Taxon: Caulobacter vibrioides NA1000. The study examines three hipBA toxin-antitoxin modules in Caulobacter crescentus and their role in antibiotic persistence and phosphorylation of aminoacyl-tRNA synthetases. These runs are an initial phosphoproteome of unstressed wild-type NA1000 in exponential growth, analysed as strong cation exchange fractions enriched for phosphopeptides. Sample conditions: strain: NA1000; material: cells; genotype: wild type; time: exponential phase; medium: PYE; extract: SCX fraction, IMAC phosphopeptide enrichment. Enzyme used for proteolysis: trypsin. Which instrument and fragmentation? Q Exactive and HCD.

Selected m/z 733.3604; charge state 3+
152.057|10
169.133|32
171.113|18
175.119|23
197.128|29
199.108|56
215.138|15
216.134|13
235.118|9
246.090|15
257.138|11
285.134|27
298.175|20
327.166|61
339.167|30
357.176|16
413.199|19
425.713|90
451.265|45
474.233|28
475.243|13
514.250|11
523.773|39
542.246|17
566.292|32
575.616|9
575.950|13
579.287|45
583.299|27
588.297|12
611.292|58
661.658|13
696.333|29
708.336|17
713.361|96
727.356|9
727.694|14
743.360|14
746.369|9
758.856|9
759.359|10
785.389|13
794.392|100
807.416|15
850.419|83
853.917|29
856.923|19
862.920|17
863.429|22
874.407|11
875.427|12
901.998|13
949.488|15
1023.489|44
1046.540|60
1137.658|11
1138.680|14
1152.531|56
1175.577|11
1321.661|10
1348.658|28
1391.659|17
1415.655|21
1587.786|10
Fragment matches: 169.133 = int. PV-28, 171.113 = a_2, 175.119 = y_1, 197.128 = int. PV, 199.108 = b_2, 235.118 = int. HP, 257.138 = int. FH-28, 285.134 = int. FH, 298.175 = int. PVT, 327.166 = b_3, 413.199 = int. PVTD, 425.713 = y_6^2, 451.265 = y_3, 474.233 = b_4, 475.243 = y_7^2, 523.773 = y_8^2, 542.246 = int. PVTDE, 566.292 = y_4, 579.287 = y_9-18^2, 583.299 = a_5, 588.297 = y_9^2, 611.292 = b_5, 696.333 = y_11^2, 713.361 = y_5, 727.356 = precursor-18^3, 727.694 = precursor-18^3 isotope, 743.360 = b_13^2, 785.389 = y_13-18^2, 794.392 = y_13^2, 807.416 = b_7, 850.419 = y_6, 853.917 = y_14-18^2, 862.920 = y_14^2, 863.429 = y_14^2 isotope, 874.407 = b_15^2, 949.488 = y_7, 1023.489 = b_9, 1046.540 = y_8, 1152.531 = b_10, 1175.577 = y_9, 1348.658 = b_12, 1391.659 = y_11, 1587.786 = y_13
Peptide candidates:
* [+27.9949]-AVQFHPVTDEPVHFDLYR (prob. 85%)
PTMs: formylation on the N-terminus
Share of listed intensity explained: 83%
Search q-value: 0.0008
Organism: Caulobacter vibrioides
Order not fixed by the main ion series: A1-V2, P6-V7, T8-D9, L16-Y17